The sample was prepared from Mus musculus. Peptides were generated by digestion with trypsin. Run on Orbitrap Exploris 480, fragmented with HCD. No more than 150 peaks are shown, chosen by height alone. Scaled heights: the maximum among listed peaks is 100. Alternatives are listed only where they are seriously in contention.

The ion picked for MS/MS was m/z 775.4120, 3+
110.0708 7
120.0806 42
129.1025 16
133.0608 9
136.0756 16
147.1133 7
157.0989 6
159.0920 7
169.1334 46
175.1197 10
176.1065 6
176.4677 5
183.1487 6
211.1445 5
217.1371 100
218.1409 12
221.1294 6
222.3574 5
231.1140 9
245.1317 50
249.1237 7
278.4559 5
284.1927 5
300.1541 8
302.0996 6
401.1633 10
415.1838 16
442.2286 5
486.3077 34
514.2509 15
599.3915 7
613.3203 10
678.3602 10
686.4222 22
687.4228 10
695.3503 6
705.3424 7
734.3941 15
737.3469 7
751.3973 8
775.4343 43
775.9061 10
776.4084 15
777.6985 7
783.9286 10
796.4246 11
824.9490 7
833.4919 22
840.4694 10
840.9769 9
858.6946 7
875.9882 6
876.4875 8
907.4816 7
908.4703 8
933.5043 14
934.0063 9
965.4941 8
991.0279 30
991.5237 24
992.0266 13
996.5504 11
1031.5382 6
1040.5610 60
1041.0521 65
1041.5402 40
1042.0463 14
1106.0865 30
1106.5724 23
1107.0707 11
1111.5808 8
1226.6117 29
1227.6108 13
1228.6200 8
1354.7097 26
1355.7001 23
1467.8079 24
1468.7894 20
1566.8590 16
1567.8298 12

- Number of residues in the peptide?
  Residue count: 20.

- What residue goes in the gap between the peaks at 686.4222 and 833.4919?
  gap=147.0697; residue=phenylalanine (F); residue mass=147.0684

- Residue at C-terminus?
  Arginine [R].

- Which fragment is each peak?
  120.0806 = imm F; 136.0756 = imm Y; 175.1197 = y1; 183.1487 = LP-CO internal; 211.1445 = LP internal; 217.1371 = a2; 218.1409 = a2 M+1; 245.1317 = b2; 300.1541 = DAI internal; 302.0996 = DDA internal; 415.1838 = DDAI internal; 486.3077 = y4; 599.3915 = y5; 686.4222 = y6; 687.4228 = y6 M+1; 734.3941 = y12(2+); 783.9286 = y13(2+); 833.4919 = y7; 840.4694 = y14(2+); 840.9769 = y14(2+) M+1; 875.9882 = y15(2+); 876.4875 = y15(2+) M+1; 933.5043 = y16(2+); 934.0063 = y16(2+) M+1; 991.0279 = y17(2+); 991.5237 = y17(2+) M+1; 992.0266 = y17(2+) M+2; 996.5504 = y8; 1031.5382 = y18-H2O(2+); 1040.5610 = y18(2+); 1106.0865 = y19(2+); 1111.5808 = y9; 1226.6117 = y10; 1227.6108 = y10 M+1; 1228.6200 = y10 M+2; 1354.7097 = y11; 1467.8079 = y12; 1566.8590 = y13

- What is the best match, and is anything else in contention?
  IMVDDAIVIKDDYFSLPITR
ID confidence: 99%
Also possible: none

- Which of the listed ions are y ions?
  y1, y4, y5, y6, y7, y8, y9, y10, y11, y12, y13, y14, y15, y16, y17, y18 and y19.

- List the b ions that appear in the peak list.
  b2.

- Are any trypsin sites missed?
  Cleavage was missed after K10, for a total of 1.